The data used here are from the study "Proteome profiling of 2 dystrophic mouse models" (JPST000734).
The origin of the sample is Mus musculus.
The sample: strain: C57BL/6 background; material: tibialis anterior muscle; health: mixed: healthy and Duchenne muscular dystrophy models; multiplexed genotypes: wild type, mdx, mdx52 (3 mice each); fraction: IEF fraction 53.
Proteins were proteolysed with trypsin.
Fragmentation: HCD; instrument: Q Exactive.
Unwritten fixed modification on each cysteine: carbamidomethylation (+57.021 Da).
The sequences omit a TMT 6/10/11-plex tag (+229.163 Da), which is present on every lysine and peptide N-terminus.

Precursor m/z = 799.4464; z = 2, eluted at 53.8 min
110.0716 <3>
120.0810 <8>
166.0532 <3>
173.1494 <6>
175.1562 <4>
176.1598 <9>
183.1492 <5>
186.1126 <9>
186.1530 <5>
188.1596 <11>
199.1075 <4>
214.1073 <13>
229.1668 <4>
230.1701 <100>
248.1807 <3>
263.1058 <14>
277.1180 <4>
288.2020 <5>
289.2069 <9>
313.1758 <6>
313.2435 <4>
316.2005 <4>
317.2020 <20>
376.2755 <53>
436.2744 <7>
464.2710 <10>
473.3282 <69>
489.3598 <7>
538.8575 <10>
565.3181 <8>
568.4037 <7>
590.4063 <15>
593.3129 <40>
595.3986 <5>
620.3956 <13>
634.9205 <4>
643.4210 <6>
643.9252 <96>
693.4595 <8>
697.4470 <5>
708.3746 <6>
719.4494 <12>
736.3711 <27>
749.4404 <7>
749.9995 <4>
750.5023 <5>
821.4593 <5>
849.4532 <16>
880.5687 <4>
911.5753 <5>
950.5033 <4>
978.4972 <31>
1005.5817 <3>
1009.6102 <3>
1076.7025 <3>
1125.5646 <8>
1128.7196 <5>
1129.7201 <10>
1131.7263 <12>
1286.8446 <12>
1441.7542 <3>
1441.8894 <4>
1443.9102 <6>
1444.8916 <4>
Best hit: SFEE[Methyl]LEFPK
Conf.: 0.90
PTMs: methylation on E4
Formula: C70[13C]8H118N12[15N]2O21
Monoisotopic mass: 1596.8805 Da
Explained intensity: 55%
Cleavages seen: 8 of 8
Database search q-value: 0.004
Protein's organism: Mus musculus
Order not shown by the fragments: none
Peaks accounted for:
m/z 120.0810: immonium F
m/z 230.1701: tag ion
m/z 277.1180: int(FE)
m/z 289.2069: a1
m/z 317.2020: b1
m/z 376.2755: y1
m/z 436.2744: a2
m/z 464.2710: b2
m/z 473.3282: y2
m/z 565.3181: a3
m/z 593.3129: b3
m/z 620.3956: y3
m/z 708.3746: a4
m/z 736.3711: b4
m/z 749.4404: y4
m/z 821.4593: a5
m/z 849.4532: b5
m/z 950.5033: a6
m/z 978.4972: b6
m/z 1005.5817: y6
m/z 1125.5646: b7